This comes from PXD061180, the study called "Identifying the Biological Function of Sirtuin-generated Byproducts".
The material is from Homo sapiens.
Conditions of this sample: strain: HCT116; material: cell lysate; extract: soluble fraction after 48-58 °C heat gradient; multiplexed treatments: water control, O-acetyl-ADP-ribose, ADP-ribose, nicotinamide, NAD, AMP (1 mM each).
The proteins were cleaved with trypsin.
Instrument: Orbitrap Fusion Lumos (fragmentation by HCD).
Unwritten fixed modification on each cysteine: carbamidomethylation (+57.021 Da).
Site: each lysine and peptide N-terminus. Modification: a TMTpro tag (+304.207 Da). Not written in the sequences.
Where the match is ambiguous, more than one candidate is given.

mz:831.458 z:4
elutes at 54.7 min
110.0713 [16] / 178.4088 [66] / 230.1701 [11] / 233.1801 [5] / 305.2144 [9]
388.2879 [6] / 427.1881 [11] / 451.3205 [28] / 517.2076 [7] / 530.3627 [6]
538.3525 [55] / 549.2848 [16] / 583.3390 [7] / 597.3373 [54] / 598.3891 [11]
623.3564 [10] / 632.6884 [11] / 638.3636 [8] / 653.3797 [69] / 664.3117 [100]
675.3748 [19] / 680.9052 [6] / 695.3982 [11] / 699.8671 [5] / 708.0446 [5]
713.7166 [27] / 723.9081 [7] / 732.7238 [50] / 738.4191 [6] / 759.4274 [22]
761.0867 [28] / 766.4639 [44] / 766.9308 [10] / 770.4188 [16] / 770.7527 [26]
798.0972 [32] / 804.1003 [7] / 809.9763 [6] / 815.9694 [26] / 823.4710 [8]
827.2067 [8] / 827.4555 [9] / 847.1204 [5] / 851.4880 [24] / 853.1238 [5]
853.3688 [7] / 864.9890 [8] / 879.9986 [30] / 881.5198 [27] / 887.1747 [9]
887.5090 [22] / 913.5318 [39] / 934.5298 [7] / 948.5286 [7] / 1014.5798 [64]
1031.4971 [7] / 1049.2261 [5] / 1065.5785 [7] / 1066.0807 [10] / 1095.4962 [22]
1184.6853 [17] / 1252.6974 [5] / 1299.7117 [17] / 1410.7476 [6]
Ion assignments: 451.32: y1; 538.35: y2; 653.38: y3; 766.46: y4; 913.53: y5; 1014.58: y6; 1184.69: y8; 1299.71: y9; 1065.58: y18(2+); 887.17: y20(3+); 549.28: b2; 664.31: b3; 597.34: b5(2+); 695.40: b7(2+); 723.91: b8(2+); 759.43: b9(2+); 815.97: b10(2+); 851.49: b11(2+); 880.00: b12(2+); 948.53: b13(2+); 632.69: b13(3+); 675.37: b14(3+); 713.72: b15(3+); 732.72: b16(3+); 770.42: b17(3+); 804.10: b18(3+); 853.12: b19(3+); 1410.75: y10-NH3; 827.21: p-NH3(4+); 530.36: int. PK; 110.07: imm H; 305.21: cleaved tag; 770.75: b17(3+) M+1; 827.46: p-NH3(4+) M+1; 887.51: y20(3+) M+1; 1066.08: y18(2+) M+1
Peptide call: EDDPKPVGALAGHQDGITFIDSK, 99%
Modifications: only the fixed ones | Chemical formula: C129[13C]21H239N31[15N]6O46 | Explained intensity: 72% | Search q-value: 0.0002 | From protein: DDB1- and CUL4-associated factor 11 (DCAF11, Q8TEB1) | Residues: 342-364 | Neutral mass: 3321.803 Da